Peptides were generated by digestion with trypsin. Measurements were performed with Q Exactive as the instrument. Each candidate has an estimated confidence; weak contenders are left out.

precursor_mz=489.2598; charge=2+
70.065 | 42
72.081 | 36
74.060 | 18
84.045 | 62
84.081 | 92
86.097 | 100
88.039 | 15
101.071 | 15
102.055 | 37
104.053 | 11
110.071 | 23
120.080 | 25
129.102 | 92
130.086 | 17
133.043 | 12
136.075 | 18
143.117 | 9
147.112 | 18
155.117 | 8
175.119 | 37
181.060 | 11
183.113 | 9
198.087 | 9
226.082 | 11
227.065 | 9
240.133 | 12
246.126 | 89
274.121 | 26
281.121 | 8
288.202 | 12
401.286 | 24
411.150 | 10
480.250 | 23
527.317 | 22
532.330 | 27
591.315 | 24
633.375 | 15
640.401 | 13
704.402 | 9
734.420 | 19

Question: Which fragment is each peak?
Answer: 175.119 [y1]; 288.202 [y2]; 401.286 [y3]; 532.330 [y4]; 633.375 [y5]; 734.420 [y6]; 226.082 [b2-18]; 227.065 [b2-17]; 101.071 [a1]; 480.250 [prec-18^2]; 74.060 [imm. T]; 84.045 [imm. Q-17]; 86.097 [imm. L/I]; 88.039 [imm. D]; 104.053 [imm. M]

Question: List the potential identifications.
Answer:
#1 QDTTMLIR [0.99]

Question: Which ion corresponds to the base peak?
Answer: That peak, m/z 86.097, is imm. L/I: the immonium ion of leucine or isoleucine.

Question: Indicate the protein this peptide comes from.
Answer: BLNK (MEDL_15375, A0A8S3R6I0), residues 234 to 241.

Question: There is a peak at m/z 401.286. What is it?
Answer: The annotation at m/z 401.286 is y3, which stands for the last 3 residues (LIR), charge 1+.